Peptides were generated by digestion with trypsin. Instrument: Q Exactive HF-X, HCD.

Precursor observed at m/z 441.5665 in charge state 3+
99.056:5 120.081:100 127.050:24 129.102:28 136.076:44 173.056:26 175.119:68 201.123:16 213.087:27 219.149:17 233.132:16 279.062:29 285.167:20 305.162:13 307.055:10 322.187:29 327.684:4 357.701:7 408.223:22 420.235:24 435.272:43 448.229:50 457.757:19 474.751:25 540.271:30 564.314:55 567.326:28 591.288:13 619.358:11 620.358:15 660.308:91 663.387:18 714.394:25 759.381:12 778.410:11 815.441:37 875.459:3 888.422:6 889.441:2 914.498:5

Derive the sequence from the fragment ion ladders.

From precursor m/z 441.5665 and charge 3+, the neutral mass comes to 1321.678 Da.

Beginning at water plus a proton (19.018), read the y ions from the C-terminus:
y1 175.119: +156.101 = R
y2 322.187: +147.068 = F
y3 435.272: +113.085 = L/I
y4 564.314: +129.042 = E
y5 663.387: +99.073 = V
y6 778.410: +115.023 = D
y7 875.459: +97.049 = P
MH+ - last y ion: 447.23 = residues left unassigned

Take a proton (1.007) as the start and read the b series from the N-terminus:
b2 285.167: +284.160 = a gap that may be Q + R (this step gives no order)
b3 448.229: +163.062 = Y
b5 660.308: +212.079 = a gap that may be D + P (this step gives no order)
b6 759.381: +99.073 = V
b7 888.422: +129.041 = E
Last b ion to whole peptide (MH+, less water): 416.25 = residues left unassigned

From these steps alone: {284.160}YPDVELFR. Any L could be I.

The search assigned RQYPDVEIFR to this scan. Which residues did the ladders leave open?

284.160 Da is RQ, whose residues add up to 284.160.
The whole peptide comes to 1321.678 Da, against 1321.678 measured.

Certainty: 0.99
Explained peaks: 120.081 F immonium, 660.308 b5, 175.119 y1, 564.314 y4, 448.229 b3, 136.076 Y immonium, 435.272 y3, 322.187 y2, 213.087 int. PD, 420.235 a3, 285.167 b2, 663.387 y5, 305.162 y2-NH3, 759.381 b6, 778.410 y6, 888.422 b7, 875.459 y7